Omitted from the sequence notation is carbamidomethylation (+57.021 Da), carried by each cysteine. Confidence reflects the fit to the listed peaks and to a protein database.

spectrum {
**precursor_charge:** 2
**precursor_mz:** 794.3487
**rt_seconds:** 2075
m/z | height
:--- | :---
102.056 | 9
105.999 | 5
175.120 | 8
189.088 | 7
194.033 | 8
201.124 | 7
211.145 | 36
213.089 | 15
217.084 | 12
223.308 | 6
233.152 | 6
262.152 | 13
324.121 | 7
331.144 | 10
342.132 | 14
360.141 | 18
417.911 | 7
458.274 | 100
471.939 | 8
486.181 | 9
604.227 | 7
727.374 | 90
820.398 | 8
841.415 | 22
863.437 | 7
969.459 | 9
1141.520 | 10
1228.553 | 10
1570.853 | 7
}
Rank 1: [+42.0106]-TSESGDQNPGDPVSR
Reliability: 0.99
Also possible: nothing close
Mods: acetylation on the N-terminus | Molecular formula: C62H98N20O29 | Error: +1.3 ppm | Explained intensity: 73% | Bonds covered: 8 of 14 | Source protein: EF-hand domain-containing protein (AXG93_4620s1440, A0A176VWZ9) | Position in protein: 2-16 | Species: Marchantia polymorpha | Measured neutral mass: 1586.683 Da
Marked peaks: y1 (175.120), y2 (262.152), y4 (458.274), y7 (727.374), y8 (841.415), y9 (969.459), y11 (1141.520), y12 (1228.553), b3 (360.141), b2-H2O (213.089), b3-H2O (342.132), b5-H2O (486.181), SE-CO internal (189.088), SE internal (217.084), Imm-E (102.056)

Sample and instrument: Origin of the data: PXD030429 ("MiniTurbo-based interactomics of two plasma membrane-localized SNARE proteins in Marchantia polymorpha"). Material from Marchantia polymorpha was analysed. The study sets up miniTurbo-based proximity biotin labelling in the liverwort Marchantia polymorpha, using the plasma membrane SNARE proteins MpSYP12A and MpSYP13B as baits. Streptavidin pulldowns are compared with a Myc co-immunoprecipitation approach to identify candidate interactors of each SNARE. The digestion used trypsin. Peptides were fragmented with HCD and the spectra were recorded on Q Exactive.